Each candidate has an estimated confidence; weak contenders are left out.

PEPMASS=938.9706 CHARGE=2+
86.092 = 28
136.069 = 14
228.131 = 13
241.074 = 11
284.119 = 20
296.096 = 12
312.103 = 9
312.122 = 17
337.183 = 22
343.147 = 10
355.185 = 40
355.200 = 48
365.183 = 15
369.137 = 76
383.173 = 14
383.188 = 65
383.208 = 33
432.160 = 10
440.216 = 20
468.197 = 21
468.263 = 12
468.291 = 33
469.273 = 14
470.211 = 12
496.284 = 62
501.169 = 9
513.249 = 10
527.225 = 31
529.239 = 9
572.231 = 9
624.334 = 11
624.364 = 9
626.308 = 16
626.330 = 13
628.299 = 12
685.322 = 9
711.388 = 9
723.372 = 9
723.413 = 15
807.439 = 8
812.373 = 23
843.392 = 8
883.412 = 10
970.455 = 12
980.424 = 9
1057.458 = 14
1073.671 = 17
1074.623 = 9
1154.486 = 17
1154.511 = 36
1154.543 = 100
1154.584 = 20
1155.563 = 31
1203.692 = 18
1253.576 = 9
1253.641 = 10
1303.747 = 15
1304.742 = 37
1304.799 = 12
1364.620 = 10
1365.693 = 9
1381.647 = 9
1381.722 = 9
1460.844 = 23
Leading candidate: (-17.03)-QGTLIQVPSSAGEVGC(+57.02)YK
ID confidence: 99%
Close rivals: nothing close
Mods: cyclisation to pyroglutamate on the N-terminus and carbamidomethylation on C16; Formula: C81H129N21O28S; Precursor error: +12.2 ppm; Intensity explained: 31%; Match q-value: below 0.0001; Taxon: Homo sapiens; Residues the ladder does not order: Q1-L4, G12-E13, C16-K18
Peak identities: 470.211: y3, 527.225: y4, 626.308: y5, 812.373: y7, 883.412: y8, 1057.458: y10, 529.239: y10 2+, 1154.511: y11, 1253.576: y12, 1381.647: y13, 383.188: b4, 496.284: b5, 624.334: b6, 723.413: b7, 1364.620: y13-NH3, 365.183: b4-H2O, 355.200: a4

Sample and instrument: The material is from Homo sapiens. Cleaved with trypsin. Spectra from TripleTOF 5600.